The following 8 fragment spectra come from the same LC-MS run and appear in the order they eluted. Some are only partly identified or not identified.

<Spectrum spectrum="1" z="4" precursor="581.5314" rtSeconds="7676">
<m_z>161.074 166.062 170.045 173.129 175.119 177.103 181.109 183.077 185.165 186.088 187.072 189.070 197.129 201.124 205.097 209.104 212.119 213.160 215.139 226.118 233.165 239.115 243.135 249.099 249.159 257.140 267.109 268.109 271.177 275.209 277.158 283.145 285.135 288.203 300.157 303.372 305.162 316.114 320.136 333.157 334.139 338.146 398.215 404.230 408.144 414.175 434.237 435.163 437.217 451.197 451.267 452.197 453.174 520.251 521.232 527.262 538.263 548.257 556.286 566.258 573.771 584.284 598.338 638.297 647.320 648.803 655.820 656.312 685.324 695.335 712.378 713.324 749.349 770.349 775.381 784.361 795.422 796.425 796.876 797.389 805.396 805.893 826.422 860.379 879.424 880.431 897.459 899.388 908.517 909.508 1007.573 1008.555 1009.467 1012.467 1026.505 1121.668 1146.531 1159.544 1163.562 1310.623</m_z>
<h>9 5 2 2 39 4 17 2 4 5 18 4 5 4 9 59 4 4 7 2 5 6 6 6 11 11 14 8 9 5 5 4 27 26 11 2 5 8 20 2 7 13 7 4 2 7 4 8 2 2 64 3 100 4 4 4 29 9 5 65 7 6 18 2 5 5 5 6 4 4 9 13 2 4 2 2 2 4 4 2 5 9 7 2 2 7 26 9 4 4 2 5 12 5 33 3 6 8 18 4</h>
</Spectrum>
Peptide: HAEDIFGELFHEANNFYIR at M+1
ID confidence: 99%
Modified residues: none
Molecular formula: C107H148N28O31
Theoretical neutral mass: 2321.0865 Da
Neutral mass: 2322.096 Da (M+1 peak)
Peak assignments:
* 175.119 = y1
* 177.103 = FG-CO internal
* 181.109 = a2
* 186.088 = AN internal
* 187.072 = GE internal
* 205.097 = FG internal
* 209.104 = b2
* 215.139 = EL-CO internal
* 239.115 = HE-CO internal
* 243.135 = EL internal
* 249.099 = HE-H2O internal
* 249.159 = YI-CO internal
* 257.140 = FH-CO internal
* 267.109 = HE internal
* 271.177 = y2-NH3
* 277.158 = YI internal
* 285.135 = FH internal
* 288.203 = y2
* 300.157 = GEL internal
* 316.114 = AED internal
* 320.136 = b3-H2O
* 334.139 = FGE internal
* 338.146 = b3
* 414.175 = FHE internal
* 434.237 = y3-NH3
* 435.163 = b4-H2O
* 451.267 = y3
* 453.174 = b4
* 527.262 = ELFH internal
* 538.263 = a5
* 566.258 = b5
* 573.771 = y9-NH3(2+)
* 598.338 = y4
* 648.803 = b11(2+)
* 655.820 = y10(2+)
* 712.378 = y5
* 713.324 = b6
* 770.349 = b7
* 805.396 = y13(2+)
* 805.893 = y13(2+) isotope
* 826.422 = y6
* 880.431 = y7-NH3
* 897.459 = y7
* 899.388 = b8
* 1009.467 = y8-NH3
* 1012.467 = b9
* 1026.505 = y8
* 1146.531 = y9-NH3
* 1159.544 = b10
* 1163.562 = y9
* 1310.623 = y10

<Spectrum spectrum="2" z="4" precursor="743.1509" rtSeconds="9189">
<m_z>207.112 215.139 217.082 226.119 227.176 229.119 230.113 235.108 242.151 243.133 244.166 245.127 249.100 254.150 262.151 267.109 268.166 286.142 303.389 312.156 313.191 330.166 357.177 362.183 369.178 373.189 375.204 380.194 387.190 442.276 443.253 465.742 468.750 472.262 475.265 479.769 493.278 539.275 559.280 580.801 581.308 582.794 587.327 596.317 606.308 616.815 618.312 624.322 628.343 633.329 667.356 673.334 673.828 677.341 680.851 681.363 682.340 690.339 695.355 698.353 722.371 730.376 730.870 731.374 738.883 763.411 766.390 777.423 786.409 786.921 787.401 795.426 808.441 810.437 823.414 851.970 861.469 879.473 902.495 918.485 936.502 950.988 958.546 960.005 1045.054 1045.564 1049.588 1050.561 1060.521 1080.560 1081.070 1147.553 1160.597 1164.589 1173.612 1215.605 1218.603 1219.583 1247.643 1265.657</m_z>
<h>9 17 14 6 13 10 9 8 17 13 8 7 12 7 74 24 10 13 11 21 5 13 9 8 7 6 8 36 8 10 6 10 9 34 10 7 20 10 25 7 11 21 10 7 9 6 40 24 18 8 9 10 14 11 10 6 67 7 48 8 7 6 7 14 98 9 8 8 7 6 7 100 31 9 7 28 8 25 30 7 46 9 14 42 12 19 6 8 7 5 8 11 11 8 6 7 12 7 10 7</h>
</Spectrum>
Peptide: EHLLMALAGIDTLLIQASFSQRPAESR at M+2
ID confidence: 99%
Modified residues: none
Molecular formula: C130H215N37O40S
Theoretical neutral mass: 2966.5648 Da
Neutral mass: 2968.574 Da (M+2 peak)
Peak assignments:
* 207.112 = SF-CO internal
* 215.139 = TL internal
* 217.082 = DT internal
* 227.176 = LL internal
* 229.119 = ID internal
* 235.108 = SF internal
* 242.151 = IQ internal
* 245.127 = y2-NH3
* 249.100 = b2-H2O
* 262.151 = y2
* 267.109 = b2
* 286.142 = GID internal
* 312.156 = IDT-H2O internal
* 330.166 = IDT internal
* 357.177 = AGID internal
* 362.183 = b3-H2O
* 373.189 = y3-H2O
* 380.194 = b3
* 387.190 = GIDT internal
* 443.253 = IDTL internal
* 465.742 = y8(2+)
* 468.750 = b9(2+)
* 475.265 = b4-H2O
* 493.278 = b4
* 539.275 = y9(2+)
* 559.280 = y5
* 582.794 = y10(2+)
* 606.308 = b5-H2O
* 618.312 = y11(2+)
* 624.322 = b5
* 633.329 = b12(2+)
* 667.356 = a6
* 673.334 = y12-H2O(2+)
* 673.828 = y12-NH3(2+)
* 677.341 = b6-H2O
* 682.340 = y12(2+)
* 695.355 = b6
* 698.353 = y6-NH3
* 730.376 = y13-NH3(2+)
* 738.883 = y13(2+)
* 786.409 = y14-H2O(2+)
* 786.921 = y14-NH3(2+)
* 795.426 = y14(2+)
* 808.441 = b7
* 851.970 = y15(2+)
* 861.469 = b8-H2O
* 879.473 = b8
* 902.495 = b17(2+)
* 918.485 = b9-H2O
* 936.502 = b9
* 950.988 = y17-H2O(2+)
* 960.005 = y17(2+)
* 1045.054 = y19(2+)
* 1045.564 = y19(2+) isotope
* 1049.588 = b10
* 1060.521 = y9-NH3
* 1080.560 = y20(2+)
* 1081.070 = y20(2+) isotope
* 1147.553 = y10-NH3
* 1218.603 = y11-NH3
* 1247.643 = b12-H2O
* 1265.657 = b12

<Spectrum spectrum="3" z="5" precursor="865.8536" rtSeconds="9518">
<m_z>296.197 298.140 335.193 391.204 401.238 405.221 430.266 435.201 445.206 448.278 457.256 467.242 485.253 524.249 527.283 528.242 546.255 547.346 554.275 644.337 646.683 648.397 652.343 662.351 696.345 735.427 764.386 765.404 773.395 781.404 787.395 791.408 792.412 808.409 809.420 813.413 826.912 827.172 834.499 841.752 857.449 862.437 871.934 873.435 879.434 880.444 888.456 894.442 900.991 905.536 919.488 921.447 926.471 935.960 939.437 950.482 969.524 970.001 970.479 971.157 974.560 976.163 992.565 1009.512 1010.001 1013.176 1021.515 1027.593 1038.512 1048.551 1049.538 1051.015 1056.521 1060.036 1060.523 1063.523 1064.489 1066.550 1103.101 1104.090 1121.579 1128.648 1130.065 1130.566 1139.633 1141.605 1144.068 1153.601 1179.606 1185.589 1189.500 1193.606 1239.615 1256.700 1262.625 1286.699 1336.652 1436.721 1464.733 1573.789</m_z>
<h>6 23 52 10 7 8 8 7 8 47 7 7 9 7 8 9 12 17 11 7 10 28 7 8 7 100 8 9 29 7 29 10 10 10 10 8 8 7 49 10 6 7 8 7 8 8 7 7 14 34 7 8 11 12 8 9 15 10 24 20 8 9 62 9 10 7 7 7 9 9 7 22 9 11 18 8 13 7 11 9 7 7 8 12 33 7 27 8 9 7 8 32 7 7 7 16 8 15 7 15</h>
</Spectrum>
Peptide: FLSHCLLVTLACHHPAEFTPAVHASLDKFFSAVSTVLTSK
ID confidence: 90%
Modified residues: none
Molecular formula: C199H306N50O54S2
Theoretical neutral mass: 4324.2177 Da
Neutral mass: 4324.232 Da
Peak assignments:
* 298.140 = PAE internal
* 335.193 = y3
* 401.238 = STVL internal
* 430.266 = y4-H2O
* 435.201 = HPAE internal
* 445.206 = PAEF internal
* 448.278 = y4
* 457.256 = b8(2+)
* 467.242 = b4-H2O
* 485.253 = b4
* 546.255 = PAEFT internal
* 547.346 = y5
* 646.683 = y18(3+)
* 648.397 = y6
* 735.427 = y7
* 834.499 = y8
* 862.437 = precursor-NH3(5+)
* 900.991 = y17(2+)
* 905.536 = y9
* 969.524 = y18(2+)
* 971.157 = b27(3+)
* 974.560 = y10-H2O
* 992.565 = y10
* 1103.101 = y21(2+)
* 1139.633 = y11
* 1185.589 = b22-H2O(2+)
* 1286.699 = y12

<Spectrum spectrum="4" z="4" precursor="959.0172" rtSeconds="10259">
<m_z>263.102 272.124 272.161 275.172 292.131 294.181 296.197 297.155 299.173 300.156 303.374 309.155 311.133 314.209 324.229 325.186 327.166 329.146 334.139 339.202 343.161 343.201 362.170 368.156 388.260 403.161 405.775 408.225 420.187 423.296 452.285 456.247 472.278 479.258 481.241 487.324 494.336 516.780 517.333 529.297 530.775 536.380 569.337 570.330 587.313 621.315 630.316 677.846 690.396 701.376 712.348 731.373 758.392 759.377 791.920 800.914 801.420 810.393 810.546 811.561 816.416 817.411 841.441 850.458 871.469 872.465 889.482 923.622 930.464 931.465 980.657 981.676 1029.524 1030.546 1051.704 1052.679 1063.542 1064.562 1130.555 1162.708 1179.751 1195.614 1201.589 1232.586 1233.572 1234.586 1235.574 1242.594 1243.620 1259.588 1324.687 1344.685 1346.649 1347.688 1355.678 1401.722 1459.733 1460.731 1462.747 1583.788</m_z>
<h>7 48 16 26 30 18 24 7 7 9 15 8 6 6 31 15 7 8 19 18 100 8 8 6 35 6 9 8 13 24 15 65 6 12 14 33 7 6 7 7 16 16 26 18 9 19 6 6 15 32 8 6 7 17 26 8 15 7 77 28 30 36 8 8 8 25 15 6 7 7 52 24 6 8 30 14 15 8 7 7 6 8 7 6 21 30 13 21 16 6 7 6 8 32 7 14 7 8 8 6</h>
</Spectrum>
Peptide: QAPQTIHLPSGEILDVFDAAEQYQQAGLPLIVLAGK at M+2
ID confidence: 80%
Other possibilities: QAPQTIHLPSGEILDVFDAAEQ(deam)YQQAGLPLIVLAGK at M+1 (5%)
Neutral mass: 3832.040 Da (M+2 peak)
Peak assignments (best match):
* 272.124 = AAE internal
* 275.172 = y3
* 297.155 = b3
* 300.156 = GEI internal
* 309.155 = PQT-H2O internal
* 311.133 = AEQ-H2O internal
* 324.229 = LPL internal
* 327.166 = PQT internal
* 329.146 = AEQ internal
* 334.139 = FDA internal
* 339.202 = AGLP internal
* 362.170 = DVF internal
* 388.260 = y4
* 405.775 = y8(2+)
* 420.187 = QYQ internal
* 423.296 = PLIV internal
* 487.324 = y5
* 536.380 = PLIVL internal
* 621.315 = b12-H2O(2+)
* 630.316 = b12(2+)
* 677.846 = b13-H2O(2+)
* 690.396 = PQTIHL internal
* 758.392 = b7-H2O
* 759.377 = b7-NH3
* 791.920 = b15-H2O(2+)
* 800.914 = b15(2+)
* 801.420 = b15(2+) isotope
* 810.546 = y8
* 841.441 = b16-H2O(2+)
* 850.458 = b16(2+)
* 871.469 = b8-H2O
* 872.465 = b8-NH3
* 889.482 = b8
* 923.622 = y9
* 980.657 = y10
* 1051.704 = y11
* 1162.708 = y12-NH3
* 1179.751 = y12
* 1242.594 = b12-NH3
* 1355.678 = b13-NH3
* 1462.747 = y28-H2O(2+)
* 1583.788 = b15-NH3

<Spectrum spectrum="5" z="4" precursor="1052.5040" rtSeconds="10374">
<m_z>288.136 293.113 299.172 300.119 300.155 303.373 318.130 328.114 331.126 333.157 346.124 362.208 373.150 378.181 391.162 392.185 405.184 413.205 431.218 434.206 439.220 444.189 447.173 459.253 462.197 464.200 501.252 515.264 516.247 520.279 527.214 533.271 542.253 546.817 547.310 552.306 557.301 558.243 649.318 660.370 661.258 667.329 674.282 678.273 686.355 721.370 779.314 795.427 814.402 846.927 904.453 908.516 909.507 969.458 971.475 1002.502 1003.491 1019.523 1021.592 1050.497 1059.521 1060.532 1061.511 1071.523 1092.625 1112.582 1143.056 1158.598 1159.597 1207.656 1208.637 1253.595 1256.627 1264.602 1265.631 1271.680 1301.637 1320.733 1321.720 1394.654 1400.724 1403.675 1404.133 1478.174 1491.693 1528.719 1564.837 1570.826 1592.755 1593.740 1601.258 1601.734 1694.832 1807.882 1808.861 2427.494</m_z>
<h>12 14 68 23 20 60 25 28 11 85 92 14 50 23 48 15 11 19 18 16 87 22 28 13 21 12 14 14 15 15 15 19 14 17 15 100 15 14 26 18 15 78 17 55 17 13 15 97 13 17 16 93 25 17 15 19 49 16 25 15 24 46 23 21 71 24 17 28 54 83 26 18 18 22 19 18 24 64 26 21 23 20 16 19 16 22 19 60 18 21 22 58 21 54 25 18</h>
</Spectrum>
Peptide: LTSEEFNAIFTFYDKDGSGYIDENELDALLKDLYEK at M+1
ID confidence: 75%
Other possibilities: LTSEEFN(deam)AIFTFYDKDGSGYIDENELDALLKDLYEK (15%)
Neutral mass: 4205.987 Da (M+1 peak)
Peak assignments (best match):
* 299.172 = NAI internal
* 300.119 = TSE-H2O internal
* 300.155 = LDA internal
* 318.130 = TSE internal
* 328.114 = SEE-H2O internal
* 333.157 = FNA internal
* 346.124 = SEE internal
* 362.208 = IFT internal
* 373.150 = EFN-H2O internal
* 391.162 = EFN internal
* 413.205 = b4-H2O
* 431.218 = b4
* 439.220 = y3
* 447.173 = TSEE internal
* 462.197 = EFNA internal
* 520.279 = KDLY internal
* 527.214 = TFYD internal
* 542.253 = b5-H2O
* 546.817 = y9(2+)
* 552.306 = y4
* 649.318 = y5-H2O
* 667.329 = y5
* 795.427 = y6
* 846.927 = y14(2+)
* 904.453 = y15(2+)
* 908.516 = y7
* 1021.592 = y8
* 1092.625 = y9
* 1143.056 = y20(2+)
* 1207.656 = y10
* 1253.595 = b11
* 1264.602 = y22(2+)
* 1320.733 = y11
* 1394.654 = y24-H2O(2+)
* 1403.675 = y24(2+)
* 1491.693 = b26-NH3(2+)
* 1592.755 = y27-NH3(2+)
* 1601.258 = y27(2+)
* 1807.882 = y15

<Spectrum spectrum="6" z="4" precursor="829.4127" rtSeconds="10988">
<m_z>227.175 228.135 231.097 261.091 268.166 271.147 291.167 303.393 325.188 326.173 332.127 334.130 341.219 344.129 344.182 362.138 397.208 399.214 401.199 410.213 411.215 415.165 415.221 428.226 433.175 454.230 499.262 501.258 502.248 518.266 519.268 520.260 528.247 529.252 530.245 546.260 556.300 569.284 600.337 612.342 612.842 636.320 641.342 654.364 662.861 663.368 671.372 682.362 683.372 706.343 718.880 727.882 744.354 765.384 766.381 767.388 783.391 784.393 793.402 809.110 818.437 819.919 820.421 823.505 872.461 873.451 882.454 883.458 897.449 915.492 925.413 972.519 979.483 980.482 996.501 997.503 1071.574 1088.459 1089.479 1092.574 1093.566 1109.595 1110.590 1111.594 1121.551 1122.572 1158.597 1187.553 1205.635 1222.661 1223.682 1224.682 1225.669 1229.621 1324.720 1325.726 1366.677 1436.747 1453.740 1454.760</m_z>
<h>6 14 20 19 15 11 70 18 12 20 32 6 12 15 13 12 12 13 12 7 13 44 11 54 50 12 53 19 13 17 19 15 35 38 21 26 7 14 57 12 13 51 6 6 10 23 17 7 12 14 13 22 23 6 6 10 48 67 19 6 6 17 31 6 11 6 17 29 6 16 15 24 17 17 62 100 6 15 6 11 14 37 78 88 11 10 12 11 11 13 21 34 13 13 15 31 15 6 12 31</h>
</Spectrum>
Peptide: EALDHMVEYVAQN(deam)TPIMWLVGPFAPGVAEK at M+1
ID confidence: 45%
Other possibilities: EALDHMVEYVAQNTPIMWLVGPFAPGVAEK at M+2 (30%); EALDHMVEYVAQ(deam)NTPIMWLVGPFAPGVAEK at M+1 (10%)
Neutral mass: 3313.622 Da (M+1 peak)
Peak assignments (best match):
* 600.337 = y6
* 671.372 = y7
* 818.437 = y8
* 915.492 = y9
* 925.413 = b8
* 972.519 = y10
* 1071.574 = y11
* 1088.459 = b9
* 1187.553 = b10

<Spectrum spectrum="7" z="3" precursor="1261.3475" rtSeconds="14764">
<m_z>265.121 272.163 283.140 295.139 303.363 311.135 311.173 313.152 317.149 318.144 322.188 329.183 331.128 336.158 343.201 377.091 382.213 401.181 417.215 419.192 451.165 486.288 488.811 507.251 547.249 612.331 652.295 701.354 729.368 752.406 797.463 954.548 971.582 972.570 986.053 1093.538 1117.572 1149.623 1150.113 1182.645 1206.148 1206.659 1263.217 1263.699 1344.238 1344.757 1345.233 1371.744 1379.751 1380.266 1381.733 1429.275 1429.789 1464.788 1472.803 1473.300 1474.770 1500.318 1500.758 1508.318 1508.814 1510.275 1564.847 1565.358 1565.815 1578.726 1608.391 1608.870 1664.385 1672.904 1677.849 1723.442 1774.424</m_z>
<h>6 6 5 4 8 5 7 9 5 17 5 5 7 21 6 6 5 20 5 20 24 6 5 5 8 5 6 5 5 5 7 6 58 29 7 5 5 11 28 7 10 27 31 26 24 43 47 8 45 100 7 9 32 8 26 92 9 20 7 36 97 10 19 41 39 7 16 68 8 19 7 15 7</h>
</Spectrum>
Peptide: AYTTQSLASVAYLINTLANN(deam)VLQMLDIQASQLRR at M+1
ID confidence: 30%
Other possibilities: AYTTQSLASVAYLINTLAN(deam)NVLQMLDIQASQLRR at M+1 (25%); AYTTQSLASVAYLIN(deam)TLANNVLQMLDIQASQLRR at M+1 (20%); AYTTQSLASVAYLINTLANNVLQ(deam)MLDIQASQLRR at M+1 (10%)
Neutral mass: 3781.021 Da (M+1 peak)
Peak assignments (best match):
* 265.121 = YT internal
* 272.163 = SLA internal
* 311.173 = QSL-H2O internal
* 317.149 = TQS internal
* 318.144 = b3-H2O
* 329.183 = QSL internal
* 336.158 = b3
* 419.192 = b4-H2O
* 486.288 = y8(2+)
* 547.249 = b5-H2O
* 652.295 = b6
* 954.548 = y8-NH3
* 971.582 = y8
* 1093.538 = b11
* 1150.113 = y20(2+)
* 1182.645 = y10-NH3
* 1206.659 = y21(2+)
* 1263.217 = y22(2+)
* 1371.744 = y24-NH3(2+)
* 1380.266 = y24(2+)
* 1429.789 = y25(2+)
* 1464.788 = b14-H2O
* 1473.300 = y26(2+)
* 1500.318 = y27-NH3(2+)
* 1508.814 = y27(2+)
* 1565.358 = y28(2+)
* 1608.870 = y29(2+)
* 1664.385 = y30-NH3(2+)
* 1672.904 = y30(2+)
* 1723.442 = y31(2+)

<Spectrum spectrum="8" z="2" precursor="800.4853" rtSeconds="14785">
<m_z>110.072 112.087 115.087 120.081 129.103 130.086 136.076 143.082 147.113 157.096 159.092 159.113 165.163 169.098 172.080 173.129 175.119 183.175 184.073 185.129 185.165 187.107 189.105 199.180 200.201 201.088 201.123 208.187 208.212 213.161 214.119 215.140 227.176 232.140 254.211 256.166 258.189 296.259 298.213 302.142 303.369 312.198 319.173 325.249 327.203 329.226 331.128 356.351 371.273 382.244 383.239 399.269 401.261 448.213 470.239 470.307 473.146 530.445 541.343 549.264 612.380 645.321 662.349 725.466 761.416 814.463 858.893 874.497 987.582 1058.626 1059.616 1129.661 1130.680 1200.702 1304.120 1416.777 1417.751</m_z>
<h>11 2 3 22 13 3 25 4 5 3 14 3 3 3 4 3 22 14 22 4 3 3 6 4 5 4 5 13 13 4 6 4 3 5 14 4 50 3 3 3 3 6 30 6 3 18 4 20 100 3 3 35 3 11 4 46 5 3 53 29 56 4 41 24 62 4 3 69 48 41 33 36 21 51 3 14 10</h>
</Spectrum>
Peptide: unassigned
Neutral mass: 1598.956 Da

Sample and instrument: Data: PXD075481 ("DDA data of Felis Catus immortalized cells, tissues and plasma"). Biological source: Felis catus. Sample details: material: brain tissue; health: healthy. The proteins underwent trypsin digestion. Tandem mass spectra were obtained on Q Exactive HF by means of HCD fragmentation.